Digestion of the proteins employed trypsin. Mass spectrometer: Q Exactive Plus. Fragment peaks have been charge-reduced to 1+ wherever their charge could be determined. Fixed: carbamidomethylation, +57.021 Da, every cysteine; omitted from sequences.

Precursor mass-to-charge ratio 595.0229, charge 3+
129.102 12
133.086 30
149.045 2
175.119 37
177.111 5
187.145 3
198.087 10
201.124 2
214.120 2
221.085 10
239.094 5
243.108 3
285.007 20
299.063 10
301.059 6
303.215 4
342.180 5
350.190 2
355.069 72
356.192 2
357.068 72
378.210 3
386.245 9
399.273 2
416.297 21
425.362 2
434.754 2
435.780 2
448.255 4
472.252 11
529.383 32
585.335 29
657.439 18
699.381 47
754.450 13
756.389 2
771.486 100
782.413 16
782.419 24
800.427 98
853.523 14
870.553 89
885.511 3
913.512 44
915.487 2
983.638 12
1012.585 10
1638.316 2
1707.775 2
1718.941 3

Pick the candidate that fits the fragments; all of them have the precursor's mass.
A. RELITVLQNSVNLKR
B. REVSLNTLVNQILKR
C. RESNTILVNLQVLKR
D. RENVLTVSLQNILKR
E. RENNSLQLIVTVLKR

REVSLNTLVNQILKR, labeled B. Matched b and y ions: 3 for A, 17 for B, 6 for C, 7 for D and 3 for E.

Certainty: confident, 99%
Peak labels:
  175.119 y1
  201.124 int(SL)
  214.120 int(VN)
  243.108 int(NQ)
  303.215 y2
  342.180 int(VNQ)
  350.190 b6^2+
  356.192 int(NQI)
  386.245 y6^2+
  399.273 y3-NH3
  416.297 y3
  435.780 y7^2+
  448.255 b8-H2O^2+
  472.252 b4
  529.383 y4
  585.335 b5
  657.439 y5
  699.381 b6
  754.450 y6-NH3
  771.486 y6
  782.413 b7-H2O
  800.427 b7
  853.523 y7-NH3
  870.553 y7
  885.511 a8
  913.512 b8
  983.638 y8
  1012.585 b9